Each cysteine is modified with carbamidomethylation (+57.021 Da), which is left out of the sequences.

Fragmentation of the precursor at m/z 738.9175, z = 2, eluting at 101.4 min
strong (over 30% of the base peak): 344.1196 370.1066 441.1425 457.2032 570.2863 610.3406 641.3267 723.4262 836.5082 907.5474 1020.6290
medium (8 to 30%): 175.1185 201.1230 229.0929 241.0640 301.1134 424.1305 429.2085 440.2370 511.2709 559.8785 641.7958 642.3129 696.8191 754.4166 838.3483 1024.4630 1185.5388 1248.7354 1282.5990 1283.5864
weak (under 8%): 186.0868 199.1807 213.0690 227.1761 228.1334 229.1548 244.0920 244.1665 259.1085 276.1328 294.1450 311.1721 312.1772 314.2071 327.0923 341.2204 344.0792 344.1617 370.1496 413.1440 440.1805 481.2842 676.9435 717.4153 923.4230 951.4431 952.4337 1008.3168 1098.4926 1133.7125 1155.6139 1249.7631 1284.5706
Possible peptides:
1) (carb)-GQDLLALIVAQHR | almost certain
Chemical formula: C64H109N21O19; Calculated monoisotopic mass: 1475.8209 Da; Precursor mass error: -0.3 ppm; Bonds covered: 11 of 12; Protein: Chromodomain-helicase-DNA-binding protein 1-like (CHD1L, Q86WJ1); Position in protein: 794-806; Taxon: Homo sapiens; Neutral mass: 1475.820 Da
Peak annotations: 175.1185 -> y1, 199.1807 -> LL-CO internal, 227.1761 -> LL internal, 229.0929 -> b2, 244.0920 -> QD internal, 312.1772 -> y2, 327.0923 -> b3-NH3, 344.1196 -> b3, 429.2085 -> a4, 440.1805 -> b4-NH3, 440.2370 -> y3, 457.2032 -> b4, 511.2709 -> y4, 570.2863 -> b5, 610.3406 -> y5, 641.3267 -> b6, 723.4262 -> y6, 836.5082 -> y7, 907.5474 -> y8, 1020.6290 -> y9, 1133.7125 -> y10, 1248.7354 -> y11

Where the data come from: Sampled organism(s): Homo sapiens. Sample details: strain: NB4; material: cells; medium: RPMI-1640; method: label-free nanoLC-MS/MS, Q Exactive, Top10 HCD. Digestion of the proteins employed trypsin. Ion dissociation was performed by HCD.